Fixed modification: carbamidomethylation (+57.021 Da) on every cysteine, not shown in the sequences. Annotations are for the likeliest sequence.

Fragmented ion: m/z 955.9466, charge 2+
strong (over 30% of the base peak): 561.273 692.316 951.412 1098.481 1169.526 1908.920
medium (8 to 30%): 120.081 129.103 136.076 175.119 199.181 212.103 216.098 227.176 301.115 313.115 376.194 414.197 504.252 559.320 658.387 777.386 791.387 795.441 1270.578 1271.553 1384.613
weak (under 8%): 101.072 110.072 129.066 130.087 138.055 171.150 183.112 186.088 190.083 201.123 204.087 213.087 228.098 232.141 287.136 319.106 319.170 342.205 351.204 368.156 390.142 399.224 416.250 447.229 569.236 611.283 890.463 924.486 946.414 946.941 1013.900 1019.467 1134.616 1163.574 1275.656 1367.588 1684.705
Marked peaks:
175.12: y1
232.14: y2
319.17: y3
376.19: y4
447.23: y5
504.25: y6
561.27: y7
692.32: y8
791.39: y9
951.41: y10
1098.48: y11
1169.53: y12
1270.58: y13
1384.61: y14
1684.71: y17
227.18: b2
342.21: b3
399.22: b4
1367.59: y14-NH3
199.18: a2
946.94: precursor-H2O++
129.07: GA internal
186.09: GQ internal
216.10: NT internal
287.14: NTA internal
301.12: DGQ internal
414.20: LDGQ internal
101.07: immonium Q
120.08: immonium F
Ranking:
- ILDGQNTAFCVMGGAGSGR	confident
Calculated mass: 1909.8775 Da
Intensity explained: 71%
Cleavages seen: 17 of 18
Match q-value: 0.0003
Protein: Kinesin-like protein, putative (Tb11.01.2530, Q383K3)
Residues: 99-117
Precursor neutral mass: 1909.879 Da
Order taken from the database: none

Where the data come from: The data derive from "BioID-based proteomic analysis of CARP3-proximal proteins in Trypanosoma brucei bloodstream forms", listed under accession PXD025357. The biological source of the sample is Trypanosoma brucei. The proteins were cleaved with trypsin. Run on Q Exactive. The software merged each recognised isotope cluster into one peak at charge 1.